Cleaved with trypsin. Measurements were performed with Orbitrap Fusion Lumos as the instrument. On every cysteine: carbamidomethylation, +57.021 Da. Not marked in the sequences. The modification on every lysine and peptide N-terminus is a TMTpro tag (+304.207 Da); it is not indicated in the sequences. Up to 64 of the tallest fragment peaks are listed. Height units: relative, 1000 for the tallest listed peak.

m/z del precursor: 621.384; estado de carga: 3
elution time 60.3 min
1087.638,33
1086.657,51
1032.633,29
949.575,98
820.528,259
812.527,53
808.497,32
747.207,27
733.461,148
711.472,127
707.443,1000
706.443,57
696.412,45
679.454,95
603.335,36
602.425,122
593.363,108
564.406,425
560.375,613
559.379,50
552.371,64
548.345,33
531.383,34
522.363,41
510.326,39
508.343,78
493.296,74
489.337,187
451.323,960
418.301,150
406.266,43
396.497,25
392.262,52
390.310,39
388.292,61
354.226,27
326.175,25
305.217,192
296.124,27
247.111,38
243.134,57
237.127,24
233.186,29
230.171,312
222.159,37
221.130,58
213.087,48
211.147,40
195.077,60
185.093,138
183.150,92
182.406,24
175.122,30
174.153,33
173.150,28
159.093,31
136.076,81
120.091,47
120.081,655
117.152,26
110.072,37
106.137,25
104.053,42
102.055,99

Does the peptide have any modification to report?
No reportable modification.

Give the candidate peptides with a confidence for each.
LAAFLETTFLK
Confidence: confident

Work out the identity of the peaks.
{"707.44": "b4", "451.32": "y1", "120.08": "immonium F", "560.38": "b3", "564.41": "y2", "820.53": "b5", "305.22": "cleaved tag", "489.34": "b2", "418.30": "b1", "711.47": "y3", "102.06": "immonium E", "949.58": "b6", "243.13": "int. LE", "812.53": "y4", "390.31": "a1"}